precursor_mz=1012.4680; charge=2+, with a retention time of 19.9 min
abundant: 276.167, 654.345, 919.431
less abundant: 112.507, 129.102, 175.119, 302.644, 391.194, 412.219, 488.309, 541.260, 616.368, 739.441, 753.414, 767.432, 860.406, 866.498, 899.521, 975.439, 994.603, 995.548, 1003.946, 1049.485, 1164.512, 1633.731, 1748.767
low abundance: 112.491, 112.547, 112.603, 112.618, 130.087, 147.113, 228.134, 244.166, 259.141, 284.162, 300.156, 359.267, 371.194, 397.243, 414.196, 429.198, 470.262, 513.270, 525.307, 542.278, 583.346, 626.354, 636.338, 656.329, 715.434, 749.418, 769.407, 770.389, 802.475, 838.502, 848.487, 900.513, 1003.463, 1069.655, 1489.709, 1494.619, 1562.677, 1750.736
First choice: ADLNVPLDDSQNITDDTR with a sodium ion in place of a proton (+21.982 Da); the site is not settled
Reliability: 90%
Protein: Phosphoglycerate kinase (LOC100831948, I1HI25)
Position in protein: 97-114
Measured neutral mass: 2022.921 Da
What each peak is:
175.12	y1
228.13	internal-LN
259.14	y2-NH3
276.17	y2
300.16	b3
391.19	y3
414.20	b4
513.27	b5
860.41	b8
919.43	y16++
975.44	b9
1003.46	precursor-H2O++
1003.95	precursor-NH3++
1049.49	y9
1164.51	y10
1494.62	y13-NH3
1633.73	b15
1748.77	b16

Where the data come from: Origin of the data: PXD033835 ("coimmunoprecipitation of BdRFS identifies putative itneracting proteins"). Taxon: Brachypodium distachyon. Experimental condition: material: leaf; health: healthy; extract: co-immunoprecipitation eluate, in-gel trypsin digest. Peptides were produced with trypsin as the protease. Spectra were acquired by HCD fragmentation; the instrument was Q Exactive HF.